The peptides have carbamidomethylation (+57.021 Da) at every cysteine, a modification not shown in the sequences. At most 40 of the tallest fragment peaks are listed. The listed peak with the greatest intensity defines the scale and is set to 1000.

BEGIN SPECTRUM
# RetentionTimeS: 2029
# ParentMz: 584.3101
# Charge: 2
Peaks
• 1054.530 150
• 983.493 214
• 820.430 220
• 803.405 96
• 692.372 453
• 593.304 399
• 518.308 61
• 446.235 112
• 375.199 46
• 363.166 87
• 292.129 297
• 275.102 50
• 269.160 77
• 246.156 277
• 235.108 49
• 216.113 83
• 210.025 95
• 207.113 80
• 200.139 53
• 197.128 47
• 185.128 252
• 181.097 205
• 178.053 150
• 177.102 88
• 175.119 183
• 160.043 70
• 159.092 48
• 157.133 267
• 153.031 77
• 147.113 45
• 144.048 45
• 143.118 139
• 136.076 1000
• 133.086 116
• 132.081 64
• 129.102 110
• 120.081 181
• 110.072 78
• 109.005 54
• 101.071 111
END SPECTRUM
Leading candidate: IAYQVFAEAR
Estimated probability: 0.99
Mods: none
Calculated mass: 1166.6084 Da
Precursor mass error: -2.4 ppm
Cleavages seen: 9 of 9
Measured neutral mass: 1166.606 Da
Order not fixed by the main ion series: none
Ions assigned: y_1 175.12; y_2 246.16; y_3 375.20; y_4 446.24; y_5 593.30; y_6 692.37; y_7 820.43; y_8 983.49; y_9 1054.53; b_2 185.13; y_7-NH3 803.41; a_2 157.13; internal AY-CO 207.11; internal AY 235.11; internal YQ 292.13; internal AYQ 363.17; immonium Q 101.07; immonium F 120.08; immonium Y 136.08

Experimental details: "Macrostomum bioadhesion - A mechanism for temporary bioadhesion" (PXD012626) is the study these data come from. Source organism: Macrostomum lignano. The enzyme used for digestion was trypsin. Instrument and fragmentation method: Q Exactive, HCD.